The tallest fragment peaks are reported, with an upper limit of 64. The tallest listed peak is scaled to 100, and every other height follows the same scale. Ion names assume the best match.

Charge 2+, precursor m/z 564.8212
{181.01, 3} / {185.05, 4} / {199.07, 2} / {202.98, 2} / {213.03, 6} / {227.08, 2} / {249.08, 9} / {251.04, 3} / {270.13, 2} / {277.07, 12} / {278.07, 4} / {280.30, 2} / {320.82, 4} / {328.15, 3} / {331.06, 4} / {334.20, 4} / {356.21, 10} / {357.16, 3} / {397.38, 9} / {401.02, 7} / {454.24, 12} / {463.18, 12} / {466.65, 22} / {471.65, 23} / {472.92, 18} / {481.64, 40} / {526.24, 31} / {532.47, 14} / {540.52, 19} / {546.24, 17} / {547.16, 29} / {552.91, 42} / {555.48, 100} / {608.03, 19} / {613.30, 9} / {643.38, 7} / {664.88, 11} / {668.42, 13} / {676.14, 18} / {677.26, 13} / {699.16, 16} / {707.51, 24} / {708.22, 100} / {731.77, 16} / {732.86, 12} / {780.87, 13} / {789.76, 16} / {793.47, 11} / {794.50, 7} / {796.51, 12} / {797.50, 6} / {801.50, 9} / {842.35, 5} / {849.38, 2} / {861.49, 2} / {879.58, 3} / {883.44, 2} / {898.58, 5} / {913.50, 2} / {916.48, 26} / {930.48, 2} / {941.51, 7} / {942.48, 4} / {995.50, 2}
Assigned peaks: prec-H2O++ at 555.48; y8 at 916.48; b7-H2O at 668.42; y7 at 801.50; y5 at 613.30; b2 at 213.03; y8-H2O at 898.58; a2 at 185.05; y1 at 181.01; b3 at 328.15; b8 at 849.38; b9-H2O at 930.48; y2 at 280.30
What it could be:
1. VLDTSVAYVR[+6.0201] (0.30)
2. something unlisted (0.70)
Measured neutral mass: 1127.628 Da

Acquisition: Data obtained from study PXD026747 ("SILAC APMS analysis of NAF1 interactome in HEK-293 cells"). The biological source of the sample is Homo sapiens. Sample details: strain: Flp-In T-REx 293; material: cells; time: 3 h induction. Peptides were produced with trypsin as the protease. The measurements were made on LTQ Orbitrap Elite. Expect fragment mass errors of up to 0.5 m/z.